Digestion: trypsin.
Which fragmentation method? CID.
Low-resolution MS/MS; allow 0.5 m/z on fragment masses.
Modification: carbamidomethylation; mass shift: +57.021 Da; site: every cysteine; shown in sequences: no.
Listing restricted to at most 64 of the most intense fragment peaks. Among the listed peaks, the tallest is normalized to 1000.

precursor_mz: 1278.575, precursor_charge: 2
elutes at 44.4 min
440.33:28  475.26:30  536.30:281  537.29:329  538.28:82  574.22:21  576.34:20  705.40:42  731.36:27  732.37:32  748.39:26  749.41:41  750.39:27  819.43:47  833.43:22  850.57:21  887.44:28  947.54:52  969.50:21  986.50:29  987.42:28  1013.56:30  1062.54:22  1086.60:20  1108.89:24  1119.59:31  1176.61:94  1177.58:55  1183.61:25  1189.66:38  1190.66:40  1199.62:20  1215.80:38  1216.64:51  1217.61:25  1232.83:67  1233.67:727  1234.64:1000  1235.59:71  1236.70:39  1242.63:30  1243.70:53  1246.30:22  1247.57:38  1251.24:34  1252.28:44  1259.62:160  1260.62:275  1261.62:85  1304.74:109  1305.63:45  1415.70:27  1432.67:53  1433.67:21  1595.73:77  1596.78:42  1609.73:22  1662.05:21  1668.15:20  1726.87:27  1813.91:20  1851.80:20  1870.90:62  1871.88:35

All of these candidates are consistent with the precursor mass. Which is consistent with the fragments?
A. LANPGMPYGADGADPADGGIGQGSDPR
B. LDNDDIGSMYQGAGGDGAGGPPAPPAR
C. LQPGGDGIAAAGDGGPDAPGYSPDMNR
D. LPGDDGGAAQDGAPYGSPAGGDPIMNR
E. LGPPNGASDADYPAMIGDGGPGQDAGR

B, peptide LDNDDIGSMYQGAGGDGAGGPPAPPAR. Counting the matched b and y ions gives 2 for A, 17 for B, 1 for C, 0 for D and 2 for E.

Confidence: very high
Fragment ions:
y(4): 440.33
y(7): 705.40
y(9): 819.43
y(11): 947.54
y(12): 1062.54
y(13): 1119.59
y(14): 1176.61
y(15): 1247.57
y(16): 1304.74
y(17): 1432.67
y(18): 1595.73
y(19): 1726.87
y(20): 1813.91
y(21): 1870.90
b(16): 1609.73
b(20): 1851.80
y(17)-NH3: 1415.70
b(11)-H2O: 1234.64
y(14) isotope: 1177.58
y(16) isotope: 1305.63
y(17) isotope: 1433.67
y(18) isotope: 1596.78
y(21) isotope: 1871.88